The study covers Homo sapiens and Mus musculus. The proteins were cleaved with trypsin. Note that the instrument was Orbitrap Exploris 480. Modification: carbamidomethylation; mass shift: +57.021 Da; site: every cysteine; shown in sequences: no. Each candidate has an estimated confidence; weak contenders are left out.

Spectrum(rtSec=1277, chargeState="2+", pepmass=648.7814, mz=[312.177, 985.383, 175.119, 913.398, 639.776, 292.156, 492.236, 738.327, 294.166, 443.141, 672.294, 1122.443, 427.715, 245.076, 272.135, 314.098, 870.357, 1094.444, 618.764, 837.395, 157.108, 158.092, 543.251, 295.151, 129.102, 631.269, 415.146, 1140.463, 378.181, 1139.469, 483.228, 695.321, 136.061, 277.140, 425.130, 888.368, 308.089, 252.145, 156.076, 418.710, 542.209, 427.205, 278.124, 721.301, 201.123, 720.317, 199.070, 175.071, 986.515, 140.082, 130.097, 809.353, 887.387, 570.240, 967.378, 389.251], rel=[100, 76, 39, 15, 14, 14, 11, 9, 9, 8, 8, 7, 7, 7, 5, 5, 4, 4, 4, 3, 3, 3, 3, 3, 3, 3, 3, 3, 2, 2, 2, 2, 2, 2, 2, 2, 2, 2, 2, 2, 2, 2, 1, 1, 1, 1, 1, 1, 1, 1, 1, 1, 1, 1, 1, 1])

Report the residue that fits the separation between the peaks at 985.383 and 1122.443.
A gap of 137.060 fits histidine (H), residue mass 137.059.

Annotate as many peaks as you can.
y1 +R 175.12, y2 +H 312.18, y3 +D 427.21, y6 2+ +GDR 378.18, y7 2+ +V 427.72, y8 2+ +E 492.24, b2 +[-17.0265]-QS 199.07, b3 +D 314.10, b4 +E 443.14, b5 +V 542.21, b8 +GDR 870.36, b9 +D 985.38, b10 +H 1122.44, y1-H2O 157.11, y1-NH3 158.09, y2-H2O 294.17, y2-NH3 295.15, y6-NH3 738.33, y7-NH3 837.40, y7-H2O 2+ 418.71, y8-H2O 2+ 483.23, b4-H2O 425.13, b9-H2O 967.38, a4 415.15, a10 1094.44, precursor-H2O 2+ 639.78, internal DE 245.08, internal DR 272.14

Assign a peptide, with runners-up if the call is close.
[-17.0265]-QSDEVGDRDHR
Match confidence: confident, 99%